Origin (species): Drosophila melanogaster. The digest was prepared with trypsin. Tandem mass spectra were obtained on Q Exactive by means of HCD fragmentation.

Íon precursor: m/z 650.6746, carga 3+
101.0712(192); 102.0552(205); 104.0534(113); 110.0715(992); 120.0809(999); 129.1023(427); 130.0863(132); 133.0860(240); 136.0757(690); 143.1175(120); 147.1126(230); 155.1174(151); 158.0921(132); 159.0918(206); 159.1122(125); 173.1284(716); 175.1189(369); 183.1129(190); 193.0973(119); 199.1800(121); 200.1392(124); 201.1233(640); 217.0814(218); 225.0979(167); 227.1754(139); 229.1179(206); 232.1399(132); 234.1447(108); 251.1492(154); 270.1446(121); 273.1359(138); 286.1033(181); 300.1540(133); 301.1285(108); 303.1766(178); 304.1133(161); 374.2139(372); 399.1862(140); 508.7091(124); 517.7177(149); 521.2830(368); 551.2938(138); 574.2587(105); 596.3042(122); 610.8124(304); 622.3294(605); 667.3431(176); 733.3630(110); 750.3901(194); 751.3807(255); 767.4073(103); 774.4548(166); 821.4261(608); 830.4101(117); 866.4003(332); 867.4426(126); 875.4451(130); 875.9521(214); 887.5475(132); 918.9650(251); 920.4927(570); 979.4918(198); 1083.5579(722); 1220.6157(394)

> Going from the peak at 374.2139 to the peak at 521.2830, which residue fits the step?
The gap is 147.0691, which matches phenylalanine (F), residue mass 147.0684.

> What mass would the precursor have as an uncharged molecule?
Result 1949.002 Da; calc: (m/z − 1.00728) × 3.

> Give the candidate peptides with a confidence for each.
- LSSESLLHYVAQTFAAGR (0.99)

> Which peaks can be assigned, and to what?
101.0712: immonium Q | 102.0552: immonium E | 110.0715: immonium H | 120.0809: immonium F | 136.0757: immonium Y | 158.0921: y1-NH3 | 173.1284: a2 | 175.1189: y1 | 183.1129: b2-H2O | 199.1800: internal-LL-CO | 201.1233: b2 | 217.0814: internal-SE | 227.1754: internal-LL | 232.1399: y2 | 251.1492: internal-LH | 270.1446: b3-H2O | 273.1359: internal-HY-CO | 286.1033: internal-SSE-H2O | 301.1285: internal-HY | 303.1766: y3 | 304.1133: internal-SSE | 374.2139: y4 | 399.1862: b4-H2O | 521.2830: y5 | 610.8124: y11 2+ | 622.3294: y6 | 733.3630: y7-NH3 | 750.3901: y7 | 767.4073: y14 2+ | 821.4261: y8 | 875.4451: y16 2+ | 875.9521: y16 2+ M+1 | 918.9650: y17 2+ | 920.4927: y9 | 1083.5579: y10 | 1220.6157: y11